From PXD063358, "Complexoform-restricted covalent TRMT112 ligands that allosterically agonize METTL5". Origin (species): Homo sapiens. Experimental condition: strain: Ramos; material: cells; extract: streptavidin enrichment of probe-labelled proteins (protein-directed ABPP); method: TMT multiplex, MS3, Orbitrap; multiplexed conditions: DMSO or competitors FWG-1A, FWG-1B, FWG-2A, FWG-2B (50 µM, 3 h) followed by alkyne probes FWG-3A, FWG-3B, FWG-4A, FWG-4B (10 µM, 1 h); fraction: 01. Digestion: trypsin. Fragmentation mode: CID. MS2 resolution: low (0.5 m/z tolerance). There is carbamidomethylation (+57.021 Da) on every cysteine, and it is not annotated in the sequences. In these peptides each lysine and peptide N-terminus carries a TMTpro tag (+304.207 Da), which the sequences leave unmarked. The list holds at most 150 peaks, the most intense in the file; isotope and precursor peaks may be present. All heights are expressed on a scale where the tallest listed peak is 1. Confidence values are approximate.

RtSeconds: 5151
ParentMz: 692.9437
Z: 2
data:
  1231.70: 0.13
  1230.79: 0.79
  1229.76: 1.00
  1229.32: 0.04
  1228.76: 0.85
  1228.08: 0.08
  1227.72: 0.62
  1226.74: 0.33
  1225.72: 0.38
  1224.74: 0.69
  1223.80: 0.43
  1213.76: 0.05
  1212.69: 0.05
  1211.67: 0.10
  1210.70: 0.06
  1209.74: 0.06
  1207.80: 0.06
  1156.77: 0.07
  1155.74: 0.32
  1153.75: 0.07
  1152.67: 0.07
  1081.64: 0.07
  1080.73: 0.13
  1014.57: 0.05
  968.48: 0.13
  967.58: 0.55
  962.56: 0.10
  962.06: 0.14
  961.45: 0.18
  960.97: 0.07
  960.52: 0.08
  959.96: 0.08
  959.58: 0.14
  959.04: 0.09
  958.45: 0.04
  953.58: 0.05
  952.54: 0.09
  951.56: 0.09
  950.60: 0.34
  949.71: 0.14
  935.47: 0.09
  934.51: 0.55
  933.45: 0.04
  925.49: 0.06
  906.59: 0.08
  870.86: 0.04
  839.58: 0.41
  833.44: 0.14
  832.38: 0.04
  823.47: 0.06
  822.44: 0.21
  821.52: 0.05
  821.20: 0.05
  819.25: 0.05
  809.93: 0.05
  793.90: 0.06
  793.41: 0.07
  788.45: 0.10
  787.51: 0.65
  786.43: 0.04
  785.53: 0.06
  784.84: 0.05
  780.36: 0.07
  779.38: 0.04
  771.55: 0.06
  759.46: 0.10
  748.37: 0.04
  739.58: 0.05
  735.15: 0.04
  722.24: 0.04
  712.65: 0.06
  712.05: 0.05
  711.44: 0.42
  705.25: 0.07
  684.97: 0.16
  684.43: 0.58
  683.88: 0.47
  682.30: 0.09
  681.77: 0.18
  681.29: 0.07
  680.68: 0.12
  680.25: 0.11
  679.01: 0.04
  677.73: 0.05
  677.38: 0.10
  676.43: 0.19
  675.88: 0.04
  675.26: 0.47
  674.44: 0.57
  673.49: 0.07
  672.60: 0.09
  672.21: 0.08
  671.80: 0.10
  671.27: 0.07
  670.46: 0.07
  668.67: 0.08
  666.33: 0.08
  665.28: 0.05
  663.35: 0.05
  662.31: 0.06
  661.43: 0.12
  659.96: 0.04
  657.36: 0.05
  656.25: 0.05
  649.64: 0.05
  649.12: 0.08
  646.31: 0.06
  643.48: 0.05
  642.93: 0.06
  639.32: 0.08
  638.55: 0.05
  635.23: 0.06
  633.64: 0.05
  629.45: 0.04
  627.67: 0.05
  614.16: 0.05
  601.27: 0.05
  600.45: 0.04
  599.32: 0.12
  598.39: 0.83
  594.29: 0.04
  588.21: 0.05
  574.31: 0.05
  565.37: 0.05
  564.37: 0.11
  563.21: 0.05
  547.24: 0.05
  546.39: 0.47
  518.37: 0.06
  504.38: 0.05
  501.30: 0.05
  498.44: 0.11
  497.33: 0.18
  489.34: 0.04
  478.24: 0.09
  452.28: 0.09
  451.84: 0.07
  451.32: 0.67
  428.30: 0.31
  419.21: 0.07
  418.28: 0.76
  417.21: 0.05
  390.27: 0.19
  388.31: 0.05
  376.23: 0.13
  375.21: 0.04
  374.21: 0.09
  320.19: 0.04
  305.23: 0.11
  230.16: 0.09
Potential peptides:
* LGAQFLK 0.85
Modifications: only the fixed ones; Chemical formula: C53[13C]14H111N11[15N]4O15; Intensity explained: 26%; Backbone bonds with an ion: 5 of 6; Species: Homo sapiens
Explained peaks: 390.27 (a(1)+), 418.28 (b(1)+), 419.21 (b(1)+ M+1), 451.32 (y(1)+), 518.37 (a(3)+), 546.39 (b(3)+), 547.24 (b(3)+ M+1), 564.37 (y(2)+), 565.37 (y(2)+ M+1), 657.36 (b(4)-NH3+), 674.44 (b(4)+), 684.43 (p-H2O++), 711.44 (y(3)+), 821.52 (b(5)+), 839.58 (y(4)+), 906.59 (a(6)+), 934.51 (b(6)+), 935.47 (b(6)+ M+1), 967.58 (y(6)+), 968.48 (y(6)+ M+1)